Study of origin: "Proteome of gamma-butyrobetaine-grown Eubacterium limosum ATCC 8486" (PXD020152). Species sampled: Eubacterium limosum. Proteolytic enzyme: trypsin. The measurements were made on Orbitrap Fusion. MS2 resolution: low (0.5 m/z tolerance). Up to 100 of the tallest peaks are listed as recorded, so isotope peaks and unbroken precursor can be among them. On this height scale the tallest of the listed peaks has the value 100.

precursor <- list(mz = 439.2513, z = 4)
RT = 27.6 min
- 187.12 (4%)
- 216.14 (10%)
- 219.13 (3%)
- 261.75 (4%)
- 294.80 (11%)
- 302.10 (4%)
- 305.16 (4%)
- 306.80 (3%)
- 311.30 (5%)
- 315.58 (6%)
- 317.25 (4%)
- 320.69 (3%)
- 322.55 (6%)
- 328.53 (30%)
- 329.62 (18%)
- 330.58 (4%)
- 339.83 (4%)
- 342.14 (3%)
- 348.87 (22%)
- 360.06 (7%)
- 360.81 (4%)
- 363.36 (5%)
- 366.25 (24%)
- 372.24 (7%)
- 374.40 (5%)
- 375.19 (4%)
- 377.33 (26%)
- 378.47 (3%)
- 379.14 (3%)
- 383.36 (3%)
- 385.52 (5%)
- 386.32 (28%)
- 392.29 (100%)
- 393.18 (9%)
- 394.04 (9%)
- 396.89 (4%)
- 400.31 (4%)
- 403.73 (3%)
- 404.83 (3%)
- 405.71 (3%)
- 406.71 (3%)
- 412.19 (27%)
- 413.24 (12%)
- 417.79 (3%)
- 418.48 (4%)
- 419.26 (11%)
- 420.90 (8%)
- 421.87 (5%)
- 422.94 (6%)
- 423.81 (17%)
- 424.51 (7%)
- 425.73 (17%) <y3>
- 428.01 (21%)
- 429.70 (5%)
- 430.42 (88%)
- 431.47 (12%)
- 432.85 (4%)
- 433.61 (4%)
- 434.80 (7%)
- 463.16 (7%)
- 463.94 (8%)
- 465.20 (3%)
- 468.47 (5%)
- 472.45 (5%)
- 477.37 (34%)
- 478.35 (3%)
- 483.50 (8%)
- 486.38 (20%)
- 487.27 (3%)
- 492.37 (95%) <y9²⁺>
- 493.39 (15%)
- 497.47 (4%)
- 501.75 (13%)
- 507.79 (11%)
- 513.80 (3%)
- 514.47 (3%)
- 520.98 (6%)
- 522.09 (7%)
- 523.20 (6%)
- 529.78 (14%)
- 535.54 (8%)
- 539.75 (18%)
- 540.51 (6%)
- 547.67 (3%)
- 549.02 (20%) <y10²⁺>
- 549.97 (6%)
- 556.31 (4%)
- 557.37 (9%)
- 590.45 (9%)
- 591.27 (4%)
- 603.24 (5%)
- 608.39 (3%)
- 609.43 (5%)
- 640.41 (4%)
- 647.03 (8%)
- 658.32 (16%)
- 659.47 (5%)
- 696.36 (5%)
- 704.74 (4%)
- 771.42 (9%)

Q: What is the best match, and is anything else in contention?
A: SKLDLTLTVSSSPHIR
Conf.: 99%